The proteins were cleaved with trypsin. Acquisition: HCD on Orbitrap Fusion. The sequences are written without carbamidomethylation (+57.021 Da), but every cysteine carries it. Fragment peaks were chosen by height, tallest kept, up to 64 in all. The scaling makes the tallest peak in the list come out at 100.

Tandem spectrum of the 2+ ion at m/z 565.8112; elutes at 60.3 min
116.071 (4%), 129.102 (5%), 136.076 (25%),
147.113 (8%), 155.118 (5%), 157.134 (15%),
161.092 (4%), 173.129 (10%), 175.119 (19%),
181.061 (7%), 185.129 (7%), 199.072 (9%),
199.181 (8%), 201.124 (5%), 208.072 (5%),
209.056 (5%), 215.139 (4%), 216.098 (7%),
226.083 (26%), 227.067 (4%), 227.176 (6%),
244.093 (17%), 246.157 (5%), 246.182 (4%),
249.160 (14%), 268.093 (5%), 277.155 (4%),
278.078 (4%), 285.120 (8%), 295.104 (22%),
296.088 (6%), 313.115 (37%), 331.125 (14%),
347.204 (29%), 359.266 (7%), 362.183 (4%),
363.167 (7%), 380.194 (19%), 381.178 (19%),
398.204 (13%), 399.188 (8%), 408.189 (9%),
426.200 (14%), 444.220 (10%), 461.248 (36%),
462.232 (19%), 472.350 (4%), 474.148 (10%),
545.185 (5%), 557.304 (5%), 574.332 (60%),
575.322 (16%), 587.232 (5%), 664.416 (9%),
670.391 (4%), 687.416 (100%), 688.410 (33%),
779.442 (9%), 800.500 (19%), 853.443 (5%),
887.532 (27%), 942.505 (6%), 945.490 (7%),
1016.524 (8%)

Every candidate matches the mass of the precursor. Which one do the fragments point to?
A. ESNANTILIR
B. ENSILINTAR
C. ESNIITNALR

The answer is B. Matched b and y ions: 3 for A, 10 for B and 6 for C.

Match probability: 0.99
Fragment matches:
- 687.416: y6
- 574.332: y5
- 313.115: b3-H2O
- 461.248: y4
- 347.204: y3
- 887.532: y8
- 226.083: b2-H2O
- 800.500: y7
- 175.119: y1
- 244.093: b2
- 426.200: b4-H2O
- 331.125: b3
- 173.129: internal SI-CO
- 444.220: y4-NH3
- 199.181: internal IL-CO
- 216.098: a2
- 227.176: internal IL
- 246.157: y2
- 201.124: internal SI
- 670.391: y6-NH3
- 227.067: b2-NH3